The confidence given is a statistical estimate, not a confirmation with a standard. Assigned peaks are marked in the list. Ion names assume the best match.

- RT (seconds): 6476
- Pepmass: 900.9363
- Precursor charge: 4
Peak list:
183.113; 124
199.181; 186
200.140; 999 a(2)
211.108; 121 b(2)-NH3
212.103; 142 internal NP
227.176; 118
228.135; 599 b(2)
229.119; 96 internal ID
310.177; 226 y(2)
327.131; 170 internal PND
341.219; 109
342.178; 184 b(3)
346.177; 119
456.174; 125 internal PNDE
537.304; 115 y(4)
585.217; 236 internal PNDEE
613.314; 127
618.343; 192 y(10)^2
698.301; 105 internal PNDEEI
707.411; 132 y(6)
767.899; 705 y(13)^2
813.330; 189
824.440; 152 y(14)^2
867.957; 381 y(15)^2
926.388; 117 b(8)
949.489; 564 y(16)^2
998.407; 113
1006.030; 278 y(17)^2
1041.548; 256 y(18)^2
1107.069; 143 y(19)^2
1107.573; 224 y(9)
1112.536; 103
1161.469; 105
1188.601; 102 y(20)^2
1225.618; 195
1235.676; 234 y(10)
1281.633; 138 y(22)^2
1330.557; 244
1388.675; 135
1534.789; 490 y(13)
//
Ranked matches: {"NINPNDEEIDAYMALYSIPSDKREDAVNLYK": "confident, 99%"}
Mods: none | Chemical formula: C157H242N40O55S | Precursor error: +2.0 ppm | Explained intensity: 79% | Cleavages seen: 17 of 30 | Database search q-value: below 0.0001 | Taxon: Fusobacterium nucleatum | Measured neutral mass: 3599.716 Da | Order not fixed by the main ion series: N1-I2, P4-E8, D10-A11, P19-D21, R23-D25, A26-V27, N28-L29, Y30-K31

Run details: The sample was obtained from Fusobacterium nucleatum subsp. nucleatum ATCC 23726. Sample conditions: strain: ATCC 23726; material: cells; genome: NZ_CP028109.1. Proteolysis was carried out with trypsin. Fragment spectra were generated by HCD and measured on Orbitrap Fusion.